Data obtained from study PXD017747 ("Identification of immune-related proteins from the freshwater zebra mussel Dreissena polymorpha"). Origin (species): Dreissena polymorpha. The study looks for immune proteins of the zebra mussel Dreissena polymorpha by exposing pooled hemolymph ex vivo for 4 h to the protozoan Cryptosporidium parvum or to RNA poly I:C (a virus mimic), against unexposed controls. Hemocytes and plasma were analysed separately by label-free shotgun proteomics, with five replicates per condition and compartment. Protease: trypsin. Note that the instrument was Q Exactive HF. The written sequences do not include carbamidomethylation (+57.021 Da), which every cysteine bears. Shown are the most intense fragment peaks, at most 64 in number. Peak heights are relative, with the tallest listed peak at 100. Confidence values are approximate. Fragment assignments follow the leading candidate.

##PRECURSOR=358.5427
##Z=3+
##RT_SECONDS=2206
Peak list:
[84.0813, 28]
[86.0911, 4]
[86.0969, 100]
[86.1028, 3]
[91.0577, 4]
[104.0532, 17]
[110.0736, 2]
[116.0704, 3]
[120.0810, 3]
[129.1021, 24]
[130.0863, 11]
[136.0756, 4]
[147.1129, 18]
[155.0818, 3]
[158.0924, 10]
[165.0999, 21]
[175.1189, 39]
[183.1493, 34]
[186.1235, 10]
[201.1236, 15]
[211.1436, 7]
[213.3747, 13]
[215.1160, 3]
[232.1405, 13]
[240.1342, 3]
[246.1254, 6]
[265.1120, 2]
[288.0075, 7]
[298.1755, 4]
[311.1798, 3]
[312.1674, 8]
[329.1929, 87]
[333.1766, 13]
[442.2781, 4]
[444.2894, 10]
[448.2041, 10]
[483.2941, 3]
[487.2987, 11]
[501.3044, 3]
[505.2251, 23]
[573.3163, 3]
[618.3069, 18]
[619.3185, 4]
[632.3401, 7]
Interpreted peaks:
imm(L/I)	86.0969
y3	329.1929
y1	175.1189
int(IP-CO)	183.1493
imm(K-NH3)	84.0813
y3 2+	165.0999
imm(M)	104.0532
y2	232.1405
y1-NH3	158.0924
b2	186.1235
y3-NH3	312.1674
b6	632.3401
int(IP)	211.1436
y4	442.2781
b5-H2O	483.2941
y5	573.3163
b5	501.3044
int(PG)	155.0818
y3-H2O	311.1798
y2-NH3	215.1160
First choice: GKTTLMIPGR - 99%
PTMs: none | Monoisotopic mass: 1072.6063 Da | Bonds covered: 6 of 9 | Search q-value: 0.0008 | Stretches of unproven order: G1-K2, T3-L5